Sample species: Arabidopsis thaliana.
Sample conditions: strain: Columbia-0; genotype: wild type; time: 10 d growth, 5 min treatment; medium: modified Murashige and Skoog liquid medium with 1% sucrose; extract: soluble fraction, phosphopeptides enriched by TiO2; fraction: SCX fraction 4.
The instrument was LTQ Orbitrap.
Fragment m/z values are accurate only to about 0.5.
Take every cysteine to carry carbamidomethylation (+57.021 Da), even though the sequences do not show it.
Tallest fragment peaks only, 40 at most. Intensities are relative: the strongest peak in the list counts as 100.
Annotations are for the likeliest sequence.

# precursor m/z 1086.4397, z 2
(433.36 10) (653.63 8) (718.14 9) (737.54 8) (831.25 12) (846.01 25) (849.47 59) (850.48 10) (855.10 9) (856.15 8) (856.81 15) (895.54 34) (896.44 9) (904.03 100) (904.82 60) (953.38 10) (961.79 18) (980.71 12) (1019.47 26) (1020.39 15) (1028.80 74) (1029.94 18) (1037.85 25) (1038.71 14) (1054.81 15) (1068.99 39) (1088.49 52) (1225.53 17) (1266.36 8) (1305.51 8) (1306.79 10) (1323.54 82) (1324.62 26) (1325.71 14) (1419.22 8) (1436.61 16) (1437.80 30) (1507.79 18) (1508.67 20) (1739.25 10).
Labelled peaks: 433.36 -> y5, 1266.36 -> y12, 1323.54 -> y13, 1436.61 -> y14, 1507.79 -> y15, 904.03 -> y18++, 961.79 -> y19++, 849.47 -> b8, 1225.53 -> y13-H3PO4, 1305.51 -> y13-H2O, 855.10 -> y18-H3PO4++, 718.14 -> b7-H2O, 831.25 -> b8-H2O, 1037.85 -> precursor-H3PO4++, 850.48 -> b8 isotope, 1324.62 -> y13 isotope, 1508.67 -> y15 isotope
What it could be:
#1 SYDPSDAIGTSS[Phospho]EEGYAGASK	tentative, 50%
#2 SYDPSDAIGTS[Phospho]SEEGYAGASK	doubtful, 30%
#3 SYDPSDAIGT[Phospho]SSEEGYAGASK	doubtful, 15%
Protein's organism: Arabidopsis thaliana; Precursor neutral mass: 2170.865 Da